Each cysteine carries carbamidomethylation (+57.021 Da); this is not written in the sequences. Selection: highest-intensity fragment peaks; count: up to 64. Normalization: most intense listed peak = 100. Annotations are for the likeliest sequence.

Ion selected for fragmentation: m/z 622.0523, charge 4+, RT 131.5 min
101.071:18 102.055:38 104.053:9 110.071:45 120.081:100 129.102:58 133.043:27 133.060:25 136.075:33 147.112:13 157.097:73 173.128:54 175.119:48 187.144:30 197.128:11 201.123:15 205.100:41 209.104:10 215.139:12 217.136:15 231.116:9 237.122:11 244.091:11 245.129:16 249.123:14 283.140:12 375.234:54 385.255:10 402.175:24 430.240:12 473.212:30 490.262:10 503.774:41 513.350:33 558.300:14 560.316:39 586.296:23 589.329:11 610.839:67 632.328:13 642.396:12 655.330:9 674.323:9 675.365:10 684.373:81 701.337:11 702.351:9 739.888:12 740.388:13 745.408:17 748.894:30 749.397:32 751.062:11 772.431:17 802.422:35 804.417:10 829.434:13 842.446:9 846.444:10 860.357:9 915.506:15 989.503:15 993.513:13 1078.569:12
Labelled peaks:
- F immonium, 120.08
- y11(2+), 684.37
- y10(2+), 610.84
- y3, 375.23
- int(IS-CO), 173.13
- y1, 175.12
- H immonium, 110.07
- y8(2+), 503.77
- y9(2+), 560.32
- E immonium, 102.06
- Y immonium, 136.08
- y12(2+) M+1, 749.40
- b4, 473.21
- y12(2+), 748.89
- int(TI-CO), 187.14
- C(cam) immonium, 133.04
- b3, 402.18
- b5, 586.30
- int(IS), 201.12
- int(FT), 249.12
- a5, 558.30
- y12-H2O(2+) M+1, 740.39
- int(TI), 215.14
- y12-H2O(2+), 739.89
- y7(2+), 430.24
- a2, 237.12
- int(NE), 244.09
- y5, 589.33
- int(TI-H2O), 197.13
- int(HA), 209.10
- y11-H2O(2+), 675.37
- y4, 490.26
- y13-H2O(2+), 804.42
- y7-NH3, 842.45
ID: TYHALCNEEFTIFNRVDISR (confidence 0.99)
Chemical formula: C109H165N31O34S
Calculated monoisotopic mass: 2484.1856 Da
Intensity explained: 64%
Cleavages seen: 13 of 19
Taxon: Homo sapiens
Order taken from the database: T1-H3, C6-E8, N14-R15, I18-S19

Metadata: In terms of species, the sample is from Homo sapiens. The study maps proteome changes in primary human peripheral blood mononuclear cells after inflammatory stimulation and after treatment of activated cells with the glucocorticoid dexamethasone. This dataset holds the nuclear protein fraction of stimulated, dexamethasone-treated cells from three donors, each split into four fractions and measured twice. Experimental condition: material: peripheral blood mononuclear cells; treatment: inflammatory stimulation plus dexamethasone; extract: nuclear proteins; method: Q Exactive LC-MS/MS. Proteins were digested with trypsin. Fragment ions were generated by HCD.